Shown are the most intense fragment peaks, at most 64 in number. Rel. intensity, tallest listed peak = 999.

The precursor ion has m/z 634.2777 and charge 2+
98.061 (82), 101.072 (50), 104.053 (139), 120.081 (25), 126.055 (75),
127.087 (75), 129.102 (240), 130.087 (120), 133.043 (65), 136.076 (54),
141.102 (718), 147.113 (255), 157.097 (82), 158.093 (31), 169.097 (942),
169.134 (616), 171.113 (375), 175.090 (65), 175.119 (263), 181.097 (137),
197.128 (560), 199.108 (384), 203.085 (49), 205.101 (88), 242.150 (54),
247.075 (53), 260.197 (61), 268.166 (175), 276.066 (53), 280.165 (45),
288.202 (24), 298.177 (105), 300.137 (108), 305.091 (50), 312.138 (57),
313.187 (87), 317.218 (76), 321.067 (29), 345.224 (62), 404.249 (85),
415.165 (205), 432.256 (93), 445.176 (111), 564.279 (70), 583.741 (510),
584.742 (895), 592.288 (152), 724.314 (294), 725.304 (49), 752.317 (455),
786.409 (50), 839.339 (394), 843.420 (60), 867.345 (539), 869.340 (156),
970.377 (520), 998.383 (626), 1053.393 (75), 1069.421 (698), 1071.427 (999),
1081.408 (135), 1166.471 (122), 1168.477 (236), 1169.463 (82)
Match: VPTMDC[Carbamidomethyl]C[Carbamidomethyl]SGIK 99%
Modified residues: carbamidomethylation on C6 and carbamidomethylation on C7
Chemical formula: C50H86N14O18S3
Explained intensity: 42%
Protein: Bifunctional inhibitor/plant lipid transfer protein/seed storage helical domain-containing protein (LOC100499687, C6SVG8)
Assignments: 104.053 (Imm-M) | 129.102 (y1-H2O) | 130.087 (y1-NH3) | 133.043 (Imm-C(cam)) | 147.113 (y1) | 169.134 (a2) | 197.128 (b2) | 260.197 (y2) | 280.165 (b3-H2O) | 298.177 (b3) | 305.091 (internal C[Carbamidomethyl]SG) | 317.218 (y3) | 404.249 (y4) | 445.176 (internal PTMD) | 564.279 (y5) | 584.742 (y10 2+) | 724.314 (y6) | 839.339 (y7) | 970.377 (y8) | 1071.427 (y9) | 1168.477 (y10)

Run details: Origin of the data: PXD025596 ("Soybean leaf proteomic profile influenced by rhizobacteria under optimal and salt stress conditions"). The material is from Glycine max. The sample: material: leaf; setting: growth chamber, vermiculite; time: 28 days after planting. enzyme=trypsin. Spectra from Q Exactive HF.